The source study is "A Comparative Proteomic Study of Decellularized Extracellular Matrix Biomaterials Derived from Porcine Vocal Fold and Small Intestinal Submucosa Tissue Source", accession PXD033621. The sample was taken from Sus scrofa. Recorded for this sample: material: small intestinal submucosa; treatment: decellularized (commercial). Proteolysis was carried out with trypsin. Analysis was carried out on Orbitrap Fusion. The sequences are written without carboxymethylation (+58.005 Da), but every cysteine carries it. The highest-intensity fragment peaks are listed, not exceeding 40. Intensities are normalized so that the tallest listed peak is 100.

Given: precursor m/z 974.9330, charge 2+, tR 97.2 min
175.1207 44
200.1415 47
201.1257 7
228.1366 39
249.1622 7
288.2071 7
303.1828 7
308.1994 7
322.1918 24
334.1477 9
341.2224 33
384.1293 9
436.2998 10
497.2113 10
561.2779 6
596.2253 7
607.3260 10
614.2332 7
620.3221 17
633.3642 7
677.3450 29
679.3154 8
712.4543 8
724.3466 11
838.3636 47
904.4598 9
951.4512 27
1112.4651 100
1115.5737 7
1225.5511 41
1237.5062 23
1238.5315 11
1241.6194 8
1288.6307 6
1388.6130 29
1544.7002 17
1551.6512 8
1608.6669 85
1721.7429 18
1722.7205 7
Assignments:
y1 +R 175.1207
y2 +Q 303.1828
y5 +PGY 620.3221
y6 +G 677.3450
y7 +C 838.3636
y8 +I 951.4512
y9 +C 1112.4651
y10 +I 1225.5511
y11 +Y 1388.6130
y12 +M[+31.9898] 1551.6512
y13 +G 1608.6669
y14 +I 1721.7429
b2 +NL 228.1366
b3 +I 341.2224
b5 +GM[+31.9898] 561.2779
b6 +Y 724.3466
a2 200.1415
internal IGM[+31.9898] 334.1477
internal GM[+31.9898]Y 384.1293
internal IGM[+31.9898]Y 497.2113
Candidates:
#1 NLIGM[+31.9898]YICICGPGYQR [90%]
Formula: C83H129N21O27S3 | Theoretical neutral mass: 1947.8529 Da | Share of listed intensity explained: 76% | Bond coverage: 12 of 15 | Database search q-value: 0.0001 | Measured neutral mass: 1947.851 Da